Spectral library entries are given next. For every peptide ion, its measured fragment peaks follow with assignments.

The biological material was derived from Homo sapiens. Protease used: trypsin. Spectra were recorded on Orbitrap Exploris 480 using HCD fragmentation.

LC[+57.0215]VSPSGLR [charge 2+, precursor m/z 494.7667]
104.053	3	?
110.072	5	?
120.081	20	?
127.087	25	?
129.102	100	?
130.087	8	?
131.118	23	?
133.043	3	imm(C(cam))
133.086	4	?
136.076	26	?
143.118	3	?
147.113	13	?
155.082	23	?
157.134	7	?
169.133	5	?
173.129	14	?
175.119	12	y1
183.112	3	?
185.165	5	?
197.166	3	?
201.124	3	?
217.137	8	?
219.150	16	?
226.365	24	?
232.112	9	?
242.187	6	?
245.131	3	?
246.127	9	a2
247.145	24	?
249.160	13	?
257.096	7	?
260.107	5	?
274.123	30	b2
282.183	6	?
283.179	3	?
287.212	18	?
311.139	3	?
315.207	11	?
357.217	3	?
373.192	4	b3
419.244	4	?
437.763	14	?
438.271	9	?
461.274	4	?
466.764	3	?
468.284	4	?
477.250	3	?
485.782	3	?
486.272	3	?
529.311	22	y5
532.328	10	?
560.341	4	?
599.334	3	?
616.342	45	y6
631.392	17	?
688.399	24	?
698.346	3	?
715.410	58	y7
746.423	62	?
835.469	22	?
859.484	5	?
874.520	9	?
875.438	12	y8
890.441	3	?
Estimated probability: 0.99

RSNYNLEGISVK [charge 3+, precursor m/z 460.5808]
147.113	81	y1
157.133	27	?
159.093	26	?
173.093	18	?
173.129	16	?
175.120	53	?
183.113	22	?
185.130	24	?
185.165	92	?
187.144	37	?
189.087	23	?
200.103	17	?
201.088	96	?
201.124	38	?
213.161	25	?
215.104	20	?
226.348	28	?
226.380	32	?
233.166	18	?
234.145	49	?
240.100	20	?
243.099	44	?
246.181	17	y2
249.160	25	?
258.145	16	internal GIS
297.124	39	?
314.135	38	?
324.146	94	?
333.215	39	y3
343.667	18	?
346.182	33	?
347.233	18	?
348.154	28	?
352.180	16	?
358.184	88	b3
359.196	35	?
417.216	26	?
431.227	23	?
443.230	100	?
451.732	37	?
493.252	25	a4
503.320	86	y5
521.247	63	b4
533.310	20	?
606.338	21	?
607.341	44	?
614.350	22	y6-H2O
626.327	22	?
632.364	57	y6
635.290	96	b5
638.390	20	?
664.348	21	?
678.358	24	?
705.361	20	?
706.386	45	?
707.393	89	?
720.380	20	a6
735.398	36	?
739.417	19	?
745.451	24	y7
748.375	24	b6
806.437	30	?
816.404	18	?
820.462	21	?
Estimated probability: 0.99

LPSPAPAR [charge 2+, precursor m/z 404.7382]
86.097	94	imm(L/I)
88.040	4	?
102.055	100	?
104.053	6	?
110.071	16	?
112.088	7	imm(R-NH3)
115.087	5	?
120.081	8	?
129.102	32	?
130.050	17	?
130.086	28	?
136.076	97	?
141.103	5	?
143.119	4	?
147.113	52	?
157.098	10	?
175.119	29	y1
183.149	12	a2
185.092	18	?
197.129	7	?
211.144	11	b2
213.089	4	?
215.140	5	?
226.349	42	?
226.378	54	?
227.066	5	?
241.082	12	?
252.112	8	?
256.153	17	y5++
259.095	9	?
259.623	7	?
260.197	32	?
288.206	6	?
289.205	12	?
290.146	5	?
298.178	4	b3
343.212	6	y3
348.197	18	y7++
355.174	10	?
371.229	17	?
383.169	87	?
387.209	4	?
389.244	9	?
414.249	4	y4
440.263	21	?
458.205	7	?
476.285	4	?
500.276	10	?
509.214	5	?
510.205	6	?
511.299	41	y5
518.243	17	?
519.237	7	?
546.231	45	?
598.332	29	y6
611.310	11	?
629.318	11	?
639.240	7	?
647.306	5	?
675.276	19	?
694.301	4	?
695.387	9	y7
720.282	5	?
822.338	6	?
Estimated probability: 0.99